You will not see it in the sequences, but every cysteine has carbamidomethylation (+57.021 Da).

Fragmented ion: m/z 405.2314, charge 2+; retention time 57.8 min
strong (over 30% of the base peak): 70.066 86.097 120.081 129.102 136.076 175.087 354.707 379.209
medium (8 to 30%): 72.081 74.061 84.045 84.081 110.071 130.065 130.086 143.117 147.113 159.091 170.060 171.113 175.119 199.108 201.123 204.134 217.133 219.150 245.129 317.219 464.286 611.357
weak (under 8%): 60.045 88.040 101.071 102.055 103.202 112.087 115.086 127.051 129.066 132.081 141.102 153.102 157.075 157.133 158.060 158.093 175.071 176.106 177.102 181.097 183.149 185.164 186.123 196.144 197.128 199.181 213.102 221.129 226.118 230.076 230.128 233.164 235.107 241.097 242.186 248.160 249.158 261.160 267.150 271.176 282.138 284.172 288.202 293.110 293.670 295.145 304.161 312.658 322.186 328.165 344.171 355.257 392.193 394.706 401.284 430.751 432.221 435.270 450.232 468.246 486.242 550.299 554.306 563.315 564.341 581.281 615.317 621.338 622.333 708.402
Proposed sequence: TPFFLGK, secure, 99%
PTMs: none
Theoretical neutral mass: 808.4483 Da
Error: -0.1 ppm
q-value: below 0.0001
Protein match: glutathione transferase (A0A7M6UVH5)
Measured neutral mass: 808.448 Da
Ion assignments: 120.08 = immonium F, 86.10 = immonium L/I, 354.71 = y6++, 70.07 = immonium P, 129.10 = y1-H2O, 84.08 = immonium K-NH3, 74.06 = a1, 171.11 = a2, 464.29 = y4, 204.13 = y2, 147.11 = y1, 130.09 = y1-NH3, 611.36 = y5, 217.13 = internal PF-CO, 317.22 = y3, 245.13 = internal PF, 199.11 = b2, 295.15 = internal FF, 233.16 = internal FL-CO, 392.19 = internal PFF, 267.15 = internal FF-CO, 186.12 = y2-H2O, 181.10 = b2-H2O, 328.17 = b3-H2O, 708.40 = y6, 261.16 = internal FL

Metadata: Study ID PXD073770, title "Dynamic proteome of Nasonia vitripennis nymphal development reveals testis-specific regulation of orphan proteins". Sample source (organism): Nasonia vitripennis. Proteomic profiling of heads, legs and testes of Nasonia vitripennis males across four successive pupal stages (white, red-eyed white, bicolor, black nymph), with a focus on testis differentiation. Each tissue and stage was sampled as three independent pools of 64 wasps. The peptides result from digestion with trypsin. Spectra from Q Exactive HF.